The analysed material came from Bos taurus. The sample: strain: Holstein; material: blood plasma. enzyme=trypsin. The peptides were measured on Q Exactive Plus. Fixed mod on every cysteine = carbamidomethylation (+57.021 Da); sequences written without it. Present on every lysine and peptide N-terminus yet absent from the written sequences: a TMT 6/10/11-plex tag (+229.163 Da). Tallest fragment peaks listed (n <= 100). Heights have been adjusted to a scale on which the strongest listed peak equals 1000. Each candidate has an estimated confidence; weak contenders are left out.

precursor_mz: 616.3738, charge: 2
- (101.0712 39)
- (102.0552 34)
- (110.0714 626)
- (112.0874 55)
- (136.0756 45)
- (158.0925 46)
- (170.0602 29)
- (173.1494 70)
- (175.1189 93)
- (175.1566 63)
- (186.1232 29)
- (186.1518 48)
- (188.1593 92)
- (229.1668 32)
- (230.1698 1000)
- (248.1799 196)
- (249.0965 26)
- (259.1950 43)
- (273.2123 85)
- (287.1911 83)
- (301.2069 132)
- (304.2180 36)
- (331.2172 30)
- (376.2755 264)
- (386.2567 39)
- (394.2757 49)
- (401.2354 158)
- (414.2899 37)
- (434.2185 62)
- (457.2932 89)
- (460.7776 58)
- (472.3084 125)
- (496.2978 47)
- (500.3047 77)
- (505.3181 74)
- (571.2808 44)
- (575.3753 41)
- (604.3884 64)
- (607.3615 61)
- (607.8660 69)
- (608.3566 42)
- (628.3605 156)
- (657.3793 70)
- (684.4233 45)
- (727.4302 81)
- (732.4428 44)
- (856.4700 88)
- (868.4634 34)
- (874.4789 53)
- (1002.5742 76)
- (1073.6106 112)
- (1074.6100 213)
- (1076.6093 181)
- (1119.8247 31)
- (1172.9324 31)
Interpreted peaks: [(376.28, "y1"), (505.32, "y2"), (604.39, "y3"), (732.44, "y4"), (287.19, "b1"), (401.24, "b2"), (500.30, "b3"), (628.36, "b4"), (727.43, "b5"), (856.47, "b6"), (259.20, "a1"), (472.31, "a3"), (607.36, "parent-H2O++"), (607.87, "parent-NH3++"), (101.07, "immonium Q"), (102.06, "immonium E"), (230.17, "cleaved tag")]
Proposed sequence: GNVQVEK [99%]
Mods: only the fixed ones
Matched intensity: 44%
Source protein: Complement C3 (C3, Q2UVX4)
Residues: 112-118
Species: Bos taurus
Residues whose order the peaks leave open: none